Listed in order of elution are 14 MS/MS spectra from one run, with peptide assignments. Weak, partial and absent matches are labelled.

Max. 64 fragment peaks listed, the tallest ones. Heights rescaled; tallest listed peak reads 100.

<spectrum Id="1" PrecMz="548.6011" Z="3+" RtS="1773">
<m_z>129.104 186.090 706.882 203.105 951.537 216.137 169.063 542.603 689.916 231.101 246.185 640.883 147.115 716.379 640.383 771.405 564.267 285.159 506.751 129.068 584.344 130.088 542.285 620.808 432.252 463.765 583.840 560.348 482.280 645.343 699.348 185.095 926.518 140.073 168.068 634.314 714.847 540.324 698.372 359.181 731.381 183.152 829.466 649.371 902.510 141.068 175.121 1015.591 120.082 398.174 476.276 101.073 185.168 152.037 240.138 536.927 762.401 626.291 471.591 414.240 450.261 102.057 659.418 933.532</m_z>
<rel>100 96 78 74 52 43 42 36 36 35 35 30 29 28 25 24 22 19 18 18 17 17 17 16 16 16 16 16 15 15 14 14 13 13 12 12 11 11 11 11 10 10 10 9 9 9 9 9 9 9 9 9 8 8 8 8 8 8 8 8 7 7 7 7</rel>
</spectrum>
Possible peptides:
* QSSTLDSH[Carbamidomethyl]NELAER (0.40)
* other (0.60)
Fragment annotation:
101.073,a1
102.057,immonium E
175.121,y1
506.751,y8^2
564.267,y9^2
620.808,y10^2
626.291,b11-H2O^2
714.847,y12^2
731.381,y6

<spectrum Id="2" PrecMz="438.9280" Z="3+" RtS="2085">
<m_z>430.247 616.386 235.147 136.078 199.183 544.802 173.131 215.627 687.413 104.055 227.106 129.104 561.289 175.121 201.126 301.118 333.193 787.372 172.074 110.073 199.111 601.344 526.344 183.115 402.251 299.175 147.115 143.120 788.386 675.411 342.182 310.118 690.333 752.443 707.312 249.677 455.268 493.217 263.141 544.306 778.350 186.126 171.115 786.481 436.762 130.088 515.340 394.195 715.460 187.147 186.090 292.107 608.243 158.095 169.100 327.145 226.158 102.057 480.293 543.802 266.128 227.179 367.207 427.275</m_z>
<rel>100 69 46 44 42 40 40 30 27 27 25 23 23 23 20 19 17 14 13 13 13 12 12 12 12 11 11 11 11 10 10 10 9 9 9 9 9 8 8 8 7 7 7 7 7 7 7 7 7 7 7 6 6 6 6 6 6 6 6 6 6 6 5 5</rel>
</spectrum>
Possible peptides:
* IINGEVPKDLSK with an M+2 precursor (0.60)
* ILSESGIGAGVRR (0.20)
* other (0.20)
Fragment annotation for the leading candidate:
102.057,immonium E
129.104,y1-H2O
130.088,y1-NH3
147.115,y1
199.183,a2
227.179,b2
543.802,y10^2
544.306,y10^2 13C
687.413,y6
786.481,y7

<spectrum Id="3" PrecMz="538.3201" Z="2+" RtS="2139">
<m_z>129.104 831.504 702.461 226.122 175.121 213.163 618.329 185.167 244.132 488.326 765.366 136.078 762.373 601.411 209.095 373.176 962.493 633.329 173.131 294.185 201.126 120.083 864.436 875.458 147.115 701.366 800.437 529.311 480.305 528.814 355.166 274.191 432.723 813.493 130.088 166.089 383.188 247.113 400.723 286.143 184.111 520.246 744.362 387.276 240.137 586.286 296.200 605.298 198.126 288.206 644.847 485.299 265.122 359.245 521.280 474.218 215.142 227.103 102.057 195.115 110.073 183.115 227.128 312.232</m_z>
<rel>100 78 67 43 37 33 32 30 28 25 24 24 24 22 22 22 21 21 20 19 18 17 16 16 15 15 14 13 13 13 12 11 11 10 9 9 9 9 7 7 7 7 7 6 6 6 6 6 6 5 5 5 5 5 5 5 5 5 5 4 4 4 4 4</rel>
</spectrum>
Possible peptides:
* DKETLTVIR with an M+1 precursor (0.99)
Fragment annotation:
102.057,immonium E
175.121,y1
226.122,b2-H2O
227.103,b2-NH3
244.132,b2
288.206,y2
355.166,b3-H2O
373.176,b3
387.276,y3
480.305,y8^2
488.326,y4
528.814,parent-H2O^2
529.311,parent-H2O^2 13C
601.411,y5
702.461,y6
813.493,y7-H2O
831.504,y7

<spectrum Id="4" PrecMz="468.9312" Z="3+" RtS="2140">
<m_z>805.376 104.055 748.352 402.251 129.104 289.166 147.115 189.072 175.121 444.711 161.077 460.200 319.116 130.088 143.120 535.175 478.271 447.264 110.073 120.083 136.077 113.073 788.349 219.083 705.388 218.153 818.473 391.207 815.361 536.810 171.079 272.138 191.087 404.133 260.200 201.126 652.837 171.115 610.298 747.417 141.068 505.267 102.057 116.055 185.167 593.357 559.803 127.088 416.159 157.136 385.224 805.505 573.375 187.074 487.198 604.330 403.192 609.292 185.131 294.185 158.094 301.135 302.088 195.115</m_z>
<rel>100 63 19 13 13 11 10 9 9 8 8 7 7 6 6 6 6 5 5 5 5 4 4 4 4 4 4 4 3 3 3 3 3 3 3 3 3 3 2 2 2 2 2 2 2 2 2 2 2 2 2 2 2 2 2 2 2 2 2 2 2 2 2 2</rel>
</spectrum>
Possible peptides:
* M[Oxidation]ALANADKEAILK with an M+1 precursor (0.50)
* other (0.50)
Fragment annotation:
102.057,immonium E
104.055,immonium M
129.104,y1-H2O
130.088,y1-NH3
147.115,y1
191.087,a2
219.083,b2
260.200,y2
447.264,parent-CH4SO^3
536.810,y10^2
593.357,y11^2

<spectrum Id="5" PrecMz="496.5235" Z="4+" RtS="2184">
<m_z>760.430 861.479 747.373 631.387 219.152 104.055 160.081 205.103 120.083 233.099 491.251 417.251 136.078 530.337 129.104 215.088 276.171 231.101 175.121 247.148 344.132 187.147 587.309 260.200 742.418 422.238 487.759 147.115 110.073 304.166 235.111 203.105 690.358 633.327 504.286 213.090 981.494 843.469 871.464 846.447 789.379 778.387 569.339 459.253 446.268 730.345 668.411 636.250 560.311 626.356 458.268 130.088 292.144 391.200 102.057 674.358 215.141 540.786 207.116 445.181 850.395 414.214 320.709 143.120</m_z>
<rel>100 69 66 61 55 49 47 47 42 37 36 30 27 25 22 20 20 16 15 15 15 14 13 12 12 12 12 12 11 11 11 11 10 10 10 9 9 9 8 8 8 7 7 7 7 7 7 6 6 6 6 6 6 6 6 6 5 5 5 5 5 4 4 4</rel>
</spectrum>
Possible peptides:
* TEKPIVYAVPGHPM[Oxidation]VAEK with an M+1 precursor (0.85)
* other (0.15)
Fragment annotation:
102.057,immonium E
104.055,immonium M
110.073,immonium H
129.104,y1-H2O
130.088,y1-NH3
136.078,immonium Y
147.115,y1
203.105,a2
213.090,b2-H2O
231.101,b2
414.214,y7^2
446.268,y4
459.253,y9-CH4SO^2
491.251,y9^2
540.786,y10^2
569.339,b5
626.356,y6-CH4SO
668.411,b6
690.358,y6
981.494,y9

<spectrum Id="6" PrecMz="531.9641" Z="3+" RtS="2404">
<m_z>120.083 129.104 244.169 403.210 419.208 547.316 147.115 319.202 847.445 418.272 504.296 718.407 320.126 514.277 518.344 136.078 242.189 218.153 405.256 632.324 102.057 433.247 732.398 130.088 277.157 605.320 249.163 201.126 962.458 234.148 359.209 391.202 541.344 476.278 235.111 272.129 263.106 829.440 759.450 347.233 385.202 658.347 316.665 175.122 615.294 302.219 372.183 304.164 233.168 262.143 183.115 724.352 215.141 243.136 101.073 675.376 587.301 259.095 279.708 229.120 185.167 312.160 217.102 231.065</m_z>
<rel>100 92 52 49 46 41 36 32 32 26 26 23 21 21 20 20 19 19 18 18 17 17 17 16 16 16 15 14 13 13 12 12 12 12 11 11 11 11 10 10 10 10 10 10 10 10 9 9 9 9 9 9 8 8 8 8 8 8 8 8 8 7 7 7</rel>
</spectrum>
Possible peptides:
* LKYLIDDGQEVTAK with an M+1 precursor (0.99)
Fragment annotation:
101.073,immonium Q
102.057,immonium E
129.104,y1-H2O
130.088,y1-NH3
136.078,immonium Y
147.115,y1
201.126,y2-NH3
218.153,y2
242.189,b2
319.202,y3
405.256,b3
418.272,y4
518.344,b4
547.316,y5
658.347,y6-NH3
675.376,y6
732.398,y7
962.458,y9

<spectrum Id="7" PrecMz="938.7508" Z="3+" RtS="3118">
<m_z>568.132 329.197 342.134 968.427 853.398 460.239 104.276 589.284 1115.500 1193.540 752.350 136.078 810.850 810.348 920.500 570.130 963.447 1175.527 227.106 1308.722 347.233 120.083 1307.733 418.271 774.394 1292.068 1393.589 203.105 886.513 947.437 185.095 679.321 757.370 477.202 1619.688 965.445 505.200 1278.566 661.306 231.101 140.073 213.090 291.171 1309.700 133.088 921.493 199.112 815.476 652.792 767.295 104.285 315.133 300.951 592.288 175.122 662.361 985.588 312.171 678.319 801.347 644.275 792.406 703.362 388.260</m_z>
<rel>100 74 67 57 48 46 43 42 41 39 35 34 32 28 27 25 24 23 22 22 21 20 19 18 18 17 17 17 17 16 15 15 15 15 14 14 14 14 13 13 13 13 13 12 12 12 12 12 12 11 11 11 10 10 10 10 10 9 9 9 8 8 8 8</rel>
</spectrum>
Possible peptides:
* ETPIDHTNGPMPEDYFDTYEMPGR with an M+2 precursor (0.99)
Fragment annotation:
120.083,immonium F
136.078,immonium Y
175.122,y1
199.112,internal-TP
203.105,a2
213.090,b2-H2O
227.106,internal-PE
231.101,b2
312.171,y3-NH3
329.197,y3
342.134,internal-PED
460.239,y4
505.200,internal-PEDY
589.284,y5
752.350,y6
767.295,internal-PEDYFD
801.347,y13-H2O^2
810.348,y13^2
810.850,y13^2 13C
853.398,y7
947.437,b9-H2O
965.445,b9
968.427,y8
1115.500,y9
1175.527,b11-H2O
1193.540,b11
1278.566,y10
1393.589,y11
1619.688,y13

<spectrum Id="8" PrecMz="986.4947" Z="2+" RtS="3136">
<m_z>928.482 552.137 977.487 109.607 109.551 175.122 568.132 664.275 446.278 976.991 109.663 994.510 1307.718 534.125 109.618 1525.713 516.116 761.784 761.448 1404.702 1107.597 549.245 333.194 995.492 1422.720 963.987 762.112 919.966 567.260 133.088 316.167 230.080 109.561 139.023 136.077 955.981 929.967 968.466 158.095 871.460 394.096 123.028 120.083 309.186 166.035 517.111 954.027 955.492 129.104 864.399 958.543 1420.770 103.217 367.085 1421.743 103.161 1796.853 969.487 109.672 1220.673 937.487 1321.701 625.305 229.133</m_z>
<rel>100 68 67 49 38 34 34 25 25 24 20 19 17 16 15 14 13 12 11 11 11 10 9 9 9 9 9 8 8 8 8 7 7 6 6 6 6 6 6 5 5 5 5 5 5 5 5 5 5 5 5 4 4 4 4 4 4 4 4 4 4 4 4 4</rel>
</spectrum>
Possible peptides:
* DNYRDSLLGNTFEISAR with an M+1 precursor (0.99)
Fragment annotation:
120.083,immonium F
136.077,immonium Y
158.095,y1-NH3
175.122,y1
229.133,y2-NH3
230.080,b2
316.167,y3-NH3
333.194,y3
446.278,y4
549.245,b4
625.305,b11^2
664.275,b5
864.399,b7
871.460,y15^2
919.966,y16-NH3^2
928.482,y16^2
937.487,y8
976.991,parent-H2O^2
977.487,b8
994.510,y9
1107.597,y10
1220.673,y11
1307.718,y12
1525.713,b13
1796.853,b16

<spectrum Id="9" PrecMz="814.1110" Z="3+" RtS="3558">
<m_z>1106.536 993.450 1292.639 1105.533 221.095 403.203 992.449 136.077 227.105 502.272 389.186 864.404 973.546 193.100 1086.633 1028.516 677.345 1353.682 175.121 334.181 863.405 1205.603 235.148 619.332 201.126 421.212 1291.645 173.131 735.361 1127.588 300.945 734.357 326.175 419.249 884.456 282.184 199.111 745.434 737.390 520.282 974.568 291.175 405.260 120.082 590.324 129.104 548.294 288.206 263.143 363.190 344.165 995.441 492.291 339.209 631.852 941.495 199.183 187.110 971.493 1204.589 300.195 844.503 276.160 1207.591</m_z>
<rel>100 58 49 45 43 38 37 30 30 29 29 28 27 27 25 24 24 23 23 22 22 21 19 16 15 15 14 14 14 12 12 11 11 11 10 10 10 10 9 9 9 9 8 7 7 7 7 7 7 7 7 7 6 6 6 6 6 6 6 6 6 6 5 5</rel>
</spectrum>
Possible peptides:
* KIYPGSVVEIPEVGSFFVQSEK with an M+1 precursor (0.99)
Fragment annotation:
120.082,immonium F
129.104,y1-H2O
136.077,immonium Y
276.160,y2
326.175,internal-PEV
363.190,y3
590.324,y5
677.345,y12^2
737.390,y6
745.434,b7
844.503,b8
884.456,y7
971.493,y8
973.546,b9
1028.516,y9
1086.633,b10
1127.588,y10
1353.682,y12

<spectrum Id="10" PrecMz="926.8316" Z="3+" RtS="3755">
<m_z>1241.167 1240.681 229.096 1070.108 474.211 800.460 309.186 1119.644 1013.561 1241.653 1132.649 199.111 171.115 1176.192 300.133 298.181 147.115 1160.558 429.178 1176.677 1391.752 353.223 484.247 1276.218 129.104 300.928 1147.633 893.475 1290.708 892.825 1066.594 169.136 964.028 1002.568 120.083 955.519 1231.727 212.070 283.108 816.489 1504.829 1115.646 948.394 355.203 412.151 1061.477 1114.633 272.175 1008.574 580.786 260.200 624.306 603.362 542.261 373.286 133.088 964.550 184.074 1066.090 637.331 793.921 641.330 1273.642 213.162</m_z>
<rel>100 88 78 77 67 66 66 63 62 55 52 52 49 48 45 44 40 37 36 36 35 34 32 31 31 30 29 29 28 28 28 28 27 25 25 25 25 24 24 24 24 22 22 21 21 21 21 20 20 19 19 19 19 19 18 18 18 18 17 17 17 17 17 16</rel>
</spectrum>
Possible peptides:
* TPVGEYDADLVILC[Carbamidomethyl]VGFKPNTDLLK with an M+1 precursor (0.99)
Fragment annotation:
120.083,immonium F
129.104,y1-H2O
147.115,y1
171.115,a2
199.111,b2
260.200,y2
298.181,b3
355.203,b4
373.286,y3
484.247,b5
800.460,y7
948.394,b9
964.550,y17-NH3^2
1008.574,y18^2
1066.090,y19^2
1066.594,y19^2 13C
1114.633,y10-H2O
1132.649,y10
1147.633,y20^2
1160.558,b11
1231.727,y11
1273.642,b12
1391.752,y12
1504.829,y13

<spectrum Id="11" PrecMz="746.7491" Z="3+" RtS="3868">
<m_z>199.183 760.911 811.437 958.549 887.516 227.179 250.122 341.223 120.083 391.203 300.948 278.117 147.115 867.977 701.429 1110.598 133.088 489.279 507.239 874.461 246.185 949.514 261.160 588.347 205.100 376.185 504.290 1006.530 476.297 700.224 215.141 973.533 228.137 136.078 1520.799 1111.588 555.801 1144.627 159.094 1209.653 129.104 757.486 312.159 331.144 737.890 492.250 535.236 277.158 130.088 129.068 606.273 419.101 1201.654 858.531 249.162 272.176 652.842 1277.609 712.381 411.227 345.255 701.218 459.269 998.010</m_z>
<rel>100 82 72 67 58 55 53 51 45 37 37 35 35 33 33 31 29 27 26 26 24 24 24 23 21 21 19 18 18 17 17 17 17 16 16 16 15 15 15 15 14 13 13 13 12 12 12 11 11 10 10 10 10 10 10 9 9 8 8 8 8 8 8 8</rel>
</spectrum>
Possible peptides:
* LLNYITPDVVHVMMN[Ammonia-loss]GIVVK (0.65)
* other (0.35)
Fragment annotation:
129.104,y1-H2O
130.088,y1-NH3
136.078,immonium Y
147.115,y1
199.183,a2
215.141,internal-IT
227.179,b2
228.137,internal-LN
246.185,y2
249.162,internal-YI-CO
250.122,internal-NY-CO
277.158,internal-YI
278.117,internal-NY
312.159,internal-PDV
341.223,b3
345.255,y3
391.203,internal-LNY
411.227,internal-PDVV
476.297,a4
492.250,internal-NYIT
504.290,b4
555.801,y10^2
712.381,y13^2
760.911,y14^2
811.437,y15^2
867.977,y16^2
874.461,y8
949.514,y17^2
973.533,y9
998.010,y18-NH3^2
1006.530,y18^2
1110.598,y10
1209.653,y11
1520.799,y14

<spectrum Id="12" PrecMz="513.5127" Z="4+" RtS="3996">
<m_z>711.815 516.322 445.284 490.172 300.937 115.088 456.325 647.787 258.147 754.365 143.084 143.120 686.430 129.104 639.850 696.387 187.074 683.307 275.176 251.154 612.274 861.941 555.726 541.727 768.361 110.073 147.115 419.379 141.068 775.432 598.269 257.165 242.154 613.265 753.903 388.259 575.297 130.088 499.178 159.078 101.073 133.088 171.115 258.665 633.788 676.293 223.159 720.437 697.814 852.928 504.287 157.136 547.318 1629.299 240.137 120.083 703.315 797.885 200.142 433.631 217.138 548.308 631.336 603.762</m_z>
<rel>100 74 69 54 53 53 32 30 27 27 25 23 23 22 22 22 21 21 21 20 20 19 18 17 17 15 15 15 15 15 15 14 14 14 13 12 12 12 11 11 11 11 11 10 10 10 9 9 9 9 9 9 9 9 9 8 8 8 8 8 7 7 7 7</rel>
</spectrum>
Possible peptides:
* AAGETDDLGELLAAGLAGIQK plus a calcium ion in place of two protons (+37.947 Da), site not determined (0.90)
Fragment annotation:
101.073,immonium Q
115.088,a2
129.104,y1-H2O
130.088,y1-NH3
143.084,b2
147.115,y1
242.154,internal-AGL
257.165,y2-H2O
258.147,y2-NH3
258.665,y5^2
275.176,y2
388.259,y3
445.284,y4
516.322,y5
631.336,y13-NH3^2
639.850,y13^2
686.430,y7
696.387,y14^2
753.903,y15^2
861.941,y17^2

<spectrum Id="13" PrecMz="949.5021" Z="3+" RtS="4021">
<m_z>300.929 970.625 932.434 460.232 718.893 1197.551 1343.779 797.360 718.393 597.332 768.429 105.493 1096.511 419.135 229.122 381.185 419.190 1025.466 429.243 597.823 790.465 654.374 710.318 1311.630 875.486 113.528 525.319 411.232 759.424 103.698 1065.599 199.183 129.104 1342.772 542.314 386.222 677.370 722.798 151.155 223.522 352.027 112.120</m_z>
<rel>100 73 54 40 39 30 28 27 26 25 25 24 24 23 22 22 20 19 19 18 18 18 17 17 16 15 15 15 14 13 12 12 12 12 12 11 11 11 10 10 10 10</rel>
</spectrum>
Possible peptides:
* INLAHGALFQQ[Deamidated]LEVLTADLSSGNASM[Oxidation]K with an M+1 precursor (0.70)
* INLAHGALFQQLEVLTADLSSGNASM[Oxidation]K with an M+2 precursor (0.10)
* other (0.20)
Fragment annotation for the leading candidate:
129.104,y1-H2O
381.185,y3
597.823,b11^2
654.374,b12^2
677.370,b7
710.318,y7
718.893,b13^2
759.424,b14-H2O^2
768.429,b14^2
790.465,b8
797.360,y8
875.486,b16^2
1025.466,y10
1065.599,b10
1096.511,y11
1197.551,y12

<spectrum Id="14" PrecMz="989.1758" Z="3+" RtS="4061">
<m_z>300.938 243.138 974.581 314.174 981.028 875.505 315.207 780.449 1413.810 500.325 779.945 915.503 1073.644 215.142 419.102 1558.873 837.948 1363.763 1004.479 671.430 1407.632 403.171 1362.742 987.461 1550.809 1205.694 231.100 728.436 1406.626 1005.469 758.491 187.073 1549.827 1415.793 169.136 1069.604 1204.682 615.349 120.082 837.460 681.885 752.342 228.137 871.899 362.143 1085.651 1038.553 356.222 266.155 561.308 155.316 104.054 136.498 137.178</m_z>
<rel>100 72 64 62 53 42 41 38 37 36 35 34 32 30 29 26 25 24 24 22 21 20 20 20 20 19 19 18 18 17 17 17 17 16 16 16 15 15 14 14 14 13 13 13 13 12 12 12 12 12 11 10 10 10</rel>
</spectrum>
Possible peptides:
* IEAFDN[Deamidated]SNIMGVDPVSAMVVFIDGKPAK (0.30)
* IEAFDNSNIMGVDPVSAMVVFIDGKPAK with an M+1 precursor (0.30)
* IEAFDNSN[Deamidated]IMGVDPVSAMVVFIDGKPAK (0.25)
Fragment annotation for the leading candidate:
104.054,immonium M
120.082,immonium F
215.142,a2
228.137,internal-NI
243.138,b2
314.174,b3
315.207,y3
403.171,internal-MGVD
500.325,y5
615.349,y6
681.885,y13^2
728.436,y7
779.945,y15^2
780.449,y15^2 13C
837.460,y16^2
875.505,y8
915.503,y18^2
974.581,y9
981.028,y19^2
987.461,b9-H2O
1005.469,b9
1073.644,y10
1204.682,y11
1205.694,y11 13C
1362.742,y13
1407.632,b13
1558.873,y15

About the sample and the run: Experimental condition: material: bacterial cells; medium: meat simulation medium; time: exponential growth phase. Protein digestion was performed with trypsin. MS/MS on Q Exactive HF-X, fragmentation by HCD.